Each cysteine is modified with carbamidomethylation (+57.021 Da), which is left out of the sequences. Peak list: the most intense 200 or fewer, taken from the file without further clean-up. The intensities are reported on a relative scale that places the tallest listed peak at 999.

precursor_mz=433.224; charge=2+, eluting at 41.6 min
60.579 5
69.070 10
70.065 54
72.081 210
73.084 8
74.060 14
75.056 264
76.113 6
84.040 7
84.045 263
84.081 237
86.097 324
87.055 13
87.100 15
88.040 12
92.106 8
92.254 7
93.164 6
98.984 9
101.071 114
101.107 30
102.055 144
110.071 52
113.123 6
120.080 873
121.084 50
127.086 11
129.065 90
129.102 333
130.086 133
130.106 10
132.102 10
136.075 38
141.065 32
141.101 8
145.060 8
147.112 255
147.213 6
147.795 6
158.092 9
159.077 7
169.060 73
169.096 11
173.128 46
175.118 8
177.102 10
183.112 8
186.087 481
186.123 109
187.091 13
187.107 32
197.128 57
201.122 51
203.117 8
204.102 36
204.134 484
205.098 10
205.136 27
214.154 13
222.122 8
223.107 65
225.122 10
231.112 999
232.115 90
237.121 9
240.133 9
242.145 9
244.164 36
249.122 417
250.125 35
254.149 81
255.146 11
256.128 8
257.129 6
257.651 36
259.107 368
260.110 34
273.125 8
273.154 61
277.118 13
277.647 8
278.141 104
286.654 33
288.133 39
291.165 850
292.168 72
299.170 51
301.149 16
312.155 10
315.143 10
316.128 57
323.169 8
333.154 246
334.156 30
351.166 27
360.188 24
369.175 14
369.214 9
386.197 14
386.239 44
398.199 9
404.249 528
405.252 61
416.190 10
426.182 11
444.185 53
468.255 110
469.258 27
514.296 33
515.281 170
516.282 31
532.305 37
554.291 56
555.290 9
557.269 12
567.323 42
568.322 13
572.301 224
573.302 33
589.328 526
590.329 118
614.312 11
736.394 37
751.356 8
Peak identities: 147.11 y1 | 204.13 y2 | 291.17 y3 | 404.25 y4 | 532.31 y5 | 589.33 y6 | 736.39 y7 | 277.12 b2 | 129.10 y1-H2O | 130.09 y1-NH3 | 186.12 y2-H2O | 187.11 y2-NH3 | 273.15 y3-H2O | 386.24 y4-H2O | 514.30 y5-H2O | 515.28 y5-NH3 | 257.65 y5-H2O^2+ | 572.30 y6-NH3 | 286.65 y6-NH3^2+ | 360.19 y7-NH3^2+ | 259.11 b2-H2O | 316.13 b3-H2O | 444.19 b4-H2O | 557.27 b5-H2O | 102.06 a1 | 249.12 a2 | 145.06 int SG | 158.09 int GQ-CO | 173.13 int LS-CO | 177.10 int FG-CO | 183.11 int LS-H2O | 186.09 int GQ | 201.12 int LS | 205.10 int FG | 299.17 int GQL | 333.15 int FGQ | 84.05 immonium E-H2O | 84.08 immonium K-NH3 | 86.10 immonium L/I | 101.07 immonium Q | 101.11 immonium K | 120.08 immonium F | 87.10 immonium L/I 13C | 121.08 immonium F 13C | 130.11 y1-H2O 13C | 187.09 int GQ 13C | 205.14 y2 13C | 250.13 a2 13C | 260.11 b2-H2O 13C | 292.17 y3 13C | 334.16 int FGQ 13C | 405.25 y4 13C | 516.28 y5-NH3 13C | 573.30 y6-NH3 13C | 590.33 y6 13C
Proposed peptide: EFGQLSGK
Assignment confidence: 0.99
PTMs: none; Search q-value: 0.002; Source protein: Dolichyl-diphosphooligosaccharide--protein glycosyltransferase subunit 2 (MEDL_56107, A0A8S3UP20); Position in protein: 472-479; Precursor neutral mass: 864.433 Da; Order taken from the database: none

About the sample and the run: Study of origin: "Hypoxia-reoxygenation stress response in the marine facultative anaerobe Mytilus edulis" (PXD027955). Organism(s): Mytilus edulis. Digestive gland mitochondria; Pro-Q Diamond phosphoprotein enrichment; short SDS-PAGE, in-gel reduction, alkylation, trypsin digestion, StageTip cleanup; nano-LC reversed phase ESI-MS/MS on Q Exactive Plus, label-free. Recorded for this sample: material: digestive gland mitochondria; extract: phosphoprotein enrichment; treatment: hypoxia-reoxygenation (10 min anoxia, 15 min reoxygenation). The protein sample was treated with trypsin for digestion.